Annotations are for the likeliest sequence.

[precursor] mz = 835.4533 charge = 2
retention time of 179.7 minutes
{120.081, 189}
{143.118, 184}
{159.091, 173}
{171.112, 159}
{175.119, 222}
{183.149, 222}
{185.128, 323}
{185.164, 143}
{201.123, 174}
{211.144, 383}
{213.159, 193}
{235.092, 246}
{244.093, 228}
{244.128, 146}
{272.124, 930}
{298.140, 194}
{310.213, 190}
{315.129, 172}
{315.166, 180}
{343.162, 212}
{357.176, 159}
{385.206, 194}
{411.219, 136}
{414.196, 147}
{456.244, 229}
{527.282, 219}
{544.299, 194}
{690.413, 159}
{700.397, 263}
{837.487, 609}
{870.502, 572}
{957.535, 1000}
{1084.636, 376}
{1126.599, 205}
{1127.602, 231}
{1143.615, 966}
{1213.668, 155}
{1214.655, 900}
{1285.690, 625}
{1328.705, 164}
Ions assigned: y(9) (957.54), y(10) (1143.62), b(3) (272.12), y(11) (1214.66), y(12) (1285.69), y(8) (870.50), internal PL (211.14), internal LA (185.13), y(6) (700.40), y(2) (235.09), b(11) M+1 (1127.60), b(5) (456.24), internal PL-CO (183.15), b(6) (527.28), b(11) (1126.60), b(4) (385.21), y(5) (544.30), internal VL (213.16), internal PLV (310.21), internal GI-CO (143.12), internal VT (201.12), imm. W (159.09), internal GI (171.11), a(3) (244.13), internal VL-CO (185.16)
First choice: GDVLAAWSGIRPLVTD (prob. 0.99)
Cleavages seen: 9 of 15 | From protein: Glycerol-3-phosphate dehydrogenase, mitochondrial (GPD2, P43304) | Position in protein: 392-407 | Species: Homo sapiens | Neutral mass: 1668.892 Da

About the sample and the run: Taxonomy: Homo sapiens. Conditions of this sample: material: breast tumour tissue (FFPE) spiked with super-SILAC mix. Fragmentation type: HCD.